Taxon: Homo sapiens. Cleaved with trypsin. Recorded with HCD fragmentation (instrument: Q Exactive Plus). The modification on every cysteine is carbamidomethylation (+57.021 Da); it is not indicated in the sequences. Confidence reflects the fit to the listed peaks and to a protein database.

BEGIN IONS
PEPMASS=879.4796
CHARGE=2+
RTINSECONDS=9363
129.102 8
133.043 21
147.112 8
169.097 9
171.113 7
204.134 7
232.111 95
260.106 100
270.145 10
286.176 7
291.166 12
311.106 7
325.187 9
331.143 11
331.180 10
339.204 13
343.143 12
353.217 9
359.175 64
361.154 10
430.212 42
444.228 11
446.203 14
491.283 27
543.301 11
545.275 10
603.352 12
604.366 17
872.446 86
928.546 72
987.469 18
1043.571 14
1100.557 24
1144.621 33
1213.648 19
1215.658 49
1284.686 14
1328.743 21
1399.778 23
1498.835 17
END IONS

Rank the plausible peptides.
* CVVALATDPNILSLSGK: almost certain

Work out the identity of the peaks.
b2	260.106
a2	232.111
y9	928.546
b3	359.175
y12	1215.658
b4	430.212
y11	1144.621
y5	491.283
y14	1399.778
y13	1328.743
a1	133.043
y6	604.366
y15	1498.835
y10	1043.571
y3	291.166
b5	543.301
a3	331.180
int PNI	325.187
y1-H2O	129.102
y1	147.112
int LAT	286.176
int VA	171.113
y2	204.134

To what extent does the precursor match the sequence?
That is an error of +3.0 ppm, since the calculated m/z is 879.4769.

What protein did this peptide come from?
Dehydrogenase/reductase SDR family member 1 (DHRS1, Q96LJ7), residues 235 to 251.